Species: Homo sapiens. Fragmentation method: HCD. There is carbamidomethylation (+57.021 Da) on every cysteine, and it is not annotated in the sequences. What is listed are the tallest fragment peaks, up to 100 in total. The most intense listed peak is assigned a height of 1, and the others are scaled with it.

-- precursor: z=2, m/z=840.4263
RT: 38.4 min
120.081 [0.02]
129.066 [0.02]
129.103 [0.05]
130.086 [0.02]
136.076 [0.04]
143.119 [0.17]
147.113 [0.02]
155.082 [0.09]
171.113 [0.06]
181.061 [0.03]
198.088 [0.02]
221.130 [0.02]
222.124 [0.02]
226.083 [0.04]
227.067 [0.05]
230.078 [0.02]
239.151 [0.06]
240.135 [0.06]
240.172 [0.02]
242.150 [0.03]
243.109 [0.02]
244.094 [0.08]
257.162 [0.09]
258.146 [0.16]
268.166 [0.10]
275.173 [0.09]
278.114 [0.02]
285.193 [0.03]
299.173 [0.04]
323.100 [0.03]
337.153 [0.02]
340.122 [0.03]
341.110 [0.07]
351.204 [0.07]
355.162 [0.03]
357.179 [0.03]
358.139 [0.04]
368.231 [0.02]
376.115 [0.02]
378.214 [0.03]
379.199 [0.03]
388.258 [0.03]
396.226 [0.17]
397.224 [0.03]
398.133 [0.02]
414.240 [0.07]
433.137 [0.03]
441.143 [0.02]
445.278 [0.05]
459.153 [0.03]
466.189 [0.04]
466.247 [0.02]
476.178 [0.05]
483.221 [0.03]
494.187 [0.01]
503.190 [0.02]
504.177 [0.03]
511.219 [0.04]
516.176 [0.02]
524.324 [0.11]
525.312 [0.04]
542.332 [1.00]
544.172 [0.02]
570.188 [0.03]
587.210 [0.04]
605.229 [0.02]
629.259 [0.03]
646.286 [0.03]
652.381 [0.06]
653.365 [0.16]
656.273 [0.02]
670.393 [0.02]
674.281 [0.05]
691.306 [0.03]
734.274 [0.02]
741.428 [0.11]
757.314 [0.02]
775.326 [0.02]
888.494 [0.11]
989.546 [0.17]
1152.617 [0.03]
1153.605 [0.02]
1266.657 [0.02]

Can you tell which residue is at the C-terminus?
Lysine, symbol K.

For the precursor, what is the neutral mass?
M = (m/z − 1.00728) × 2 = 1678.838 Da.

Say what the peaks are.
y1 +K 147.11
y2 +Q 275.17
y3 +I 388.26
y4 +G 445.28
y5 +P 542.33
y6 +Q 670.39
y7 +A 741.43
y8 +F 888.49
y9 +T 989.55
y10 +Y 1152.62
y11 +N 1266.66
b2 +GI 171.11
b3 +Q 299.17
b6 +DNY 691.31
y1-H2O 129.10
y1-NH3 130.09
y2-H2O 257.16
y2-NH3 258.15
y5-NH3 525.31
y6-NH3 653.37
b5-NH3 511.22
b6-NH3 674.28
b7-NH3 775.33
a2 143.12
PG internal 155.08
DN internal 230.08
IQ internal 242.15
QD internal 244.09
PGI internal 268.17
NY internal 278.11
IQD internal 357.18
QDN internal 358.14
QPGI internal 396.23
DNYT internal 494.19
F immonium 120.08
Y immonium 136.08

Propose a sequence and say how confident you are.
#1 GIQDNYTFAQPGIQK (confidence 0.99)